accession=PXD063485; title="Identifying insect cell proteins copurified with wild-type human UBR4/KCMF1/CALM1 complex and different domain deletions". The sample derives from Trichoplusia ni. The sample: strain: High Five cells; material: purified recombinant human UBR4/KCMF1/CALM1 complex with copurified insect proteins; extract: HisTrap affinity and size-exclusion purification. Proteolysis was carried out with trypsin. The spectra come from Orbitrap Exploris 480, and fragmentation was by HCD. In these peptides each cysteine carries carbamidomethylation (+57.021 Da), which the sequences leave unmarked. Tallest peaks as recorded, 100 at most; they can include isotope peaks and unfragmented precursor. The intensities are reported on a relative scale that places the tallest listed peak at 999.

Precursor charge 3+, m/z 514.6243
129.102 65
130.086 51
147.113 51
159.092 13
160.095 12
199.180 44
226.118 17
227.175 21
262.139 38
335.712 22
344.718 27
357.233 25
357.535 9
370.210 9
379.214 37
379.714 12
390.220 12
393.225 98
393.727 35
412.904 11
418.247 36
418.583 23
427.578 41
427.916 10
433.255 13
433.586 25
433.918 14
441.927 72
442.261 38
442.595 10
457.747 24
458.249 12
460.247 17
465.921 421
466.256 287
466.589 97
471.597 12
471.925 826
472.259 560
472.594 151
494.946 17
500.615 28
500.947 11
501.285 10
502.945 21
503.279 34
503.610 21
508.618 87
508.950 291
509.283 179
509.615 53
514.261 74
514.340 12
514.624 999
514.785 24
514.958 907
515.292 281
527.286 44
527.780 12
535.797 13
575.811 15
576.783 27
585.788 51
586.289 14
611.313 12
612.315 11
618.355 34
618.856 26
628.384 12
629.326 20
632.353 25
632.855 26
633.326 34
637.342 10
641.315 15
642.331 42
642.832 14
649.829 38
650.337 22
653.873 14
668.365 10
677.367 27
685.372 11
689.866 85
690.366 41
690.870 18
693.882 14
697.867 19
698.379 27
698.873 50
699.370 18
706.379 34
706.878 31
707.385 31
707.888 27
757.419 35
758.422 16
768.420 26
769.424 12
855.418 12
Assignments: 147.113 y1, 262.139 y2, 757.419 y6, 379.214 y6++, 227.175 b2, 335.712 b5++, 393.225 b6++, 457.747 b7++, 535.797 b8++, 698.379 b11++, 129.102 y1-H2O, 130.086 y1-NH3, 370.210 y6-H2O++, 855.418 y7-NH3, 649.829 y10-NH3++, 706.379 y11-NH3++, 768.420 b6-NH3, 527.286 b8-NH3++, 575.811 b9-NH3++, 632.353 b10-NH3++, 689.866 b11-NH3++, 199.180 a2, 508.618 parent-H2O+++, 508.950 parent-NH3+++, 514.624 parent+++, 379.714 y6++ isotope, 393.727 b6++ isotope, 458.249 b7++ isotope, 509.283 parent-NH3+++ isotope, 509.615 parent-NH3+++ 2nd isotope, 514.958 parent+++ isotope, 515.292 parent+++ 2nd isotope, 632.855 b10-NH3++ isotope, 690.366 b11-NH3++ isotope, 690.870 b11-NH3++ 2nd isotope, 706.878 y11-NH3++ isotope, 707.385 y11-NH3++ 2nd isotope, 707.888 y11-NH3++ 3rd isotope, 758.422 y6 isotope, 769.424 b6-NH3 isotope
Rank 1: LLMRRDERPIDK, 99%
Mods: none
Monoisotopic mass: 1540.8508 Da
Error: +0.2 ppm
Bonds covered: 7 of 11
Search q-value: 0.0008
Stretches of unproven order: M3-R5, P9-I10